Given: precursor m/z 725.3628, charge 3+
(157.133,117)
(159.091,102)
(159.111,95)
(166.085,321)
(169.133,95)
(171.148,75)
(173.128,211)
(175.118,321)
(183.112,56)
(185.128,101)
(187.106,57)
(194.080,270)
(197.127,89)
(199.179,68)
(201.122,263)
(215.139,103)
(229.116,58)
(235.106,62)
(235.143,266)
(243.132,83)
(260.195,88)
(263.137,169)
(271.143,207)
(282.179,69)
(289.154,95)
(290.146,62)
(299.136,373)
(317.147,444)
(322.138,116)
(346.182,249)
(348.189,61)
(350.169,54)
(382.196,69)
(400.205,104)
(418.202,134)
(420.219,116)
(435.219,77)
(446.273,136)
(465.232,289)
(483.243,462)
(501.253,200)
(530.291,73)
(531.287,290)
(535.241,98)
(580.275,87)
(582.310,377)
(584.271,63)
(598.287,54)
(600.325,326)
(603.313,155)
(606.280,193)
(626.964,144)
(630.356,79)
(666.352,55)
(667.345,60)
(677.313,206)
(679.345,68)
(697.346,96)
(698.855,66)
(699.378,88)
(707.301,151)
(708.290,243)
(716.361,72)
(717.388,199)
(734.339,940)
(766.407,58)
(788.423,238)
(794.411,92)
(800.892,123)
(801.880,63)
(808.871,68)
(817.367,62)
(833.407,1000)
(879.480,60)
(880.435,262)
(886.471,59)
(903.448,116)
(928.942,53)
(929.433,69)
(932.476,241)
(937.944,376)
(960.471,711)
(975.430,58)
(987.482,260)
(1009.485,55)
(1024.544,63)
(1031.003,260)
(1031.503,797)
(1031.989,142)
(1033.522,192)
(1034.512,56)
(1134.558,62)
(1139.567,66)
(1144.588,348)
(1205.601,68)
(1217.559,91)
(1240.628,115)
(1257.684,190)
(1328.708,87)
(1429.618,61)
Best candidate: ISVDGDSFLTDHQEAIWLK (fairly high, 90%)
Mods: none
Chemical formula: C98H148N24O32
Calculated mass: 2173.0691 Da
Precursor error: -1.2 ppm
Explained intensity: 15%
Precursor neutral mass: 2173.067 Da
Residues whose order the peaks leave open: G5-D6, S7-L9, H12-I16, L18-K19
Fragment ions: 937.94 = y16^2, 201.12 = b2, 880.44 = y15^2, 987.48 = y17^2, 1031.00 = y18^2, 173.13 = a2, 446.27 = y3, 1240.63 = y10, 159.09 = imm(W), 794.41 = y13^2, 260.20 = y2, 929.43 = y16-NH3^2, 282.18 = b3-H2O, 1139.57 = y9, 1024.54 = y8, 183.11 = b2-H2O, 928.94 = y16-H2O^2

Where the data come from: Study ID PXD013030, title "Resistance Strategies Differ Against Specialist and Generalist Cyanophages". Enzymatic digestion was performed using trypsin. The peptide ions were fragmented by HCD; the mass spectrometer was Q Exactive.